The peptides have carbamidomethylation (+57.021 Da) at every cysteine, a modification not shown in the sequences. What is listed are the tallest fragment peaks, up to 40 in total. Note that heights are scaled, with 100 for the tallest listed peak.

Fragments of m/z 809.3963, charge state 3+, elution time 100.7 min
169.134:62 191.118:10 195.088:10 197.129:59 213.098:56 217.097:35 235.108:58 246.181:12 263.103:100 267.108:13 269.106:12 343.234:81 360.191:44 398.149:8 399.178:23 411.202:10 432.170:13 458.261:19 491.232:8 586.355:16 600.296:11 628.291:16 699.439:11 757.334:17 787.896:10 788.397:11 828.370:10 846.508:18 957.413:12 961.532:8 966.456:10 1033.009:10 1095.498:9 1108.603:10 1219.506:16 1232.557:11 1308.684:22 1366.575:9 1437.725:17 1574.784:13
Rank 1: FDVPVYMHEAEFDFLKDPVK (confident)
PTMs: none
Chemical formula: C115H164N24O32S
Matched intensity: 74%
Order not fixed by the main ion series: F1-D2, P4-M7, A10-E11, V19-K20
Interpreted peaks: internal-VP-CO 169.134; internal-VP 197.129; a2 235.108; y2 246.181; b2 263.103; internal-HE 267.108; internal-MH 269.106; y3 343.234; internal-PVY 360.191; internal-MHE 398.149; internal-YMH 432.170; y4 458.261; internal-PVYM 491.232; y5 586.355; internal-PVYMH 628.291; y6 699.439; internal-PVYMHE 757.334; y13²⁺ 787.896; y13²⁺ 13C 788.397; y7 846.508; y8 961.532; y17²⁺ 1033.009; y9 1108.603; y11 1308.684; y12 1437.725; y13 1574.784

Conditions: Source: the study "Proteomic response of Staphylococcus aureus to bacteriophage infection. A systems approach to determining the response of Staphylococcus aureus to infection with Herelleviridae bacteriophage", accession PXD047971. Species of origin: Staphylococcus aureus. Sample conditions: strain: SA191REV (sequence type 239); material: cells; medium: LB. enzyme=trypsin. The instrument in this experiment was Q Exactive HF.